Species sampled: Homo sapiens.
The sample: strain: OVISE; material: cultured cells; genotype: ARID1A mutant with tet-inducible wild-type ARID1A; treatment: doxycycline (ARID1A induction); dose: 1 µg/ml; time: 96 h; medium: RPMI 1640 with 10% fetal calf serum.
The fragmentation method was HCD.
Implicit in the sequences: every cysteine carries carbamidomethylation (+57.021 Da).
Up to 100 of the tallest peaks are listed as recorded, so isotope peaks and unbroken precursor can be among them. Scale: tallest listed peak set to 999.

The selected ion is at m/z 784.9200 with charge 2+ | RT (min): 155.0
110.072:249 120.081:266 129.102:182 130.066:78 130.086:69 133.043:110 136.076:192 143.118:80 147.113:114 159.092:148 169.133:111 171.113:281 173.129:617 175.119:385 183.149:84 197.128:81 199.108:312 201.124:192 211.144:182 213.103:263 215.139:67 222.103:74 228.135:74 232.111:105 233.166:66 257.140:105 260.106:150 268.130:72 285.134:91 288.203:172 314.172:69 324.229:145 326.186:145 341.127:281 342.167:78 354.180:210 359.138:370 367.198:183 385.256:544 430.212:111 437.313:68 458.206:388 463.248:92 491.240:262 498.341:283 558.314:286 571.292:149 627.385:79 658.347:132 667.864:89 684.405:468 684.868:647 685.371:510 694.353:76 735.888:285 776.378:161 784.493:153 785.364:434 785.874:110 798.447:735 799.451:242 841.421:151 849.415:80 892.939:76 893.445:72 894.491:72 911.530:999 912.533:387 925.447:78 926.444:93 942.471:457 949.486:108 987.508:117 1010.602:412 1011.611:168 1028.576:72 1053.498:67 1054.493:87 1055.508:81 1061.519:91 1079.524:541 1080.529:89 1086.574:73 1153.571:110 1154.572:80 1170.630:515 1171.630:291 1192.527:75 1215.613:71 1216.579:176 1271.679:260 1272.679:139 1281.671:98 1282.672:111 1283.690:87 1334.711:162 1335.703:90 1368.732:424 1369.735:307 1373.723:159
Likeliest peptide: SIPTCVLNGELPLR (prob. 90%)
Precursor error: -8.8 ppm | Share of listed intensity explained: 60% | Bonds covered: 12 of 13 | Protein: Probable ATP-dependent RNA helicase DDX56 (DDX56, Q9NY93) | Residues: 282-295 | Species: Homo sapiens | Order not shown by the fragments: S1-I2
Explained peaks: imm. C(cam) 133.043, internal-PT-CO 171.113, a2 173.129, y1 175.119, internal-IP-CO 183.149, internal-PT 199.108, b2 201.124, internal-IP 211.144, internal-LN 228.135, internal-CV-CO 232.111, internal-CV 260.106, y2 288.203, internal-LPL 324.229, internal-PTC-H2O 341.127, internal-PTC 359.138, y3 385.256, internal-PTCV 458.206, y4 498.341, internal-PTCVL 571.292, y5 627.385, y6 684.405, y12^2 684.868, y12^2 isotope 685.371, y7 798.447, y7 isotope 799.451, y8 911.530, y8 isotope 912.533, b9-NH3 925.447, b9 942.471, y9 1010.602, y9 isotope 1011.611, b10-H2O 1053.498, b10-NH3 1054.493, y10 1170.630, y10 isotope 1171.630, y11 1271.679, y11 isotope 1272.679, y12 1368.732, y12 isotope 1369.735